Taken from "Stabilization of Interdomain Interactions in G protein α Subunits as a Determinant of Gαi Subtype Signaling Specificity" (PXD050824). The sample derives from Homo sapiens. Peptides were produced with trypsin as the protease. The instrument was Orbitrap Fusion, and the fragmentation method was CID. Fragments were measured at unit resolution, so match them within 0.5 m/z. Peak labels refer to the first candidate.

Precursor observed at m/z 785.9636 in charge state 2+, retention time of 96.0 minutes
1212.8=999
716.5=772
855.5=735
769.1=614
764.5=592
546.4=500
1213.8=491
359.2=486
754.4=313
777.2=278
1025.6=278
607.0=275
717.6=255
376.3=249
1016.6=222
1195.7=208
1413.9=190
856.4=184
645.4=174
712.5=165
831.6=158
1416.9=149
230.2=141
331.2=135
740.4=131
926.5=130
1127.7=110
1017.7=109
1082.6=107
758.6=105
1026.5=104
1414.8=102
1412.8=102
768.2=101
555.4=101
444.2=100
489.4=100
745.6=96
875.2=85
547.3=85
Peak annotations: 376.3 (y1+ +K[+229.1629]), 489.4 (y2+ +L), 546.4 (y3+ +G), 645.4 (y4+ +V), 716.5 (y5+ +A), 831.6 (y6+ +D), 1016.6 (y8+ +GQ), 1212.8 (y10+ +PV), 607.0 (y10++), 359.2 (b1+ +[+229.1629]-E), 555.4 (b3+ +PV), 740.4 (b5+ +GQ), 855.5 (b6+ +D), 926.5 (b7+ +A), 1025.6 (b8+ +V), 1082.6 (b9+ +G), 1195.7 (b10+ +L), 331.2 (a1+), 777.2 (precursor-H2O++), 547.3 (y3+ isotope), 717.6 (y5+ isotope), 856.4 (b6+ isotope), 1017.7 (y8+ isotope), 1026.5 (b8+ isotope), 1213.8 (y10+ isotope)
Ranking:
* [+229.1629]-EPVGQDAVGLK[+229.1629] | 0.99
PTMs: a TMT 6/10/11-plex tag on the N-terminus and a TMT 6/10/11-plex tag on K11
Elemental formula: C64[13C]8H121N15[15N]2O21
Theoretical neutral mass: 1569.9132 Da
Precursor error: -0.4 ppm
Explained intensity: 71%
Cleavages seen: 8 of 10
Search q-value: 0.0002
Protein match: Neurogenic locus notch homolog protein 2 (NOTCH2, Q04721)
Location: 1728-1738
Taxon: Homo sapiens
Order taken from the database: P2-V3, G4-Q5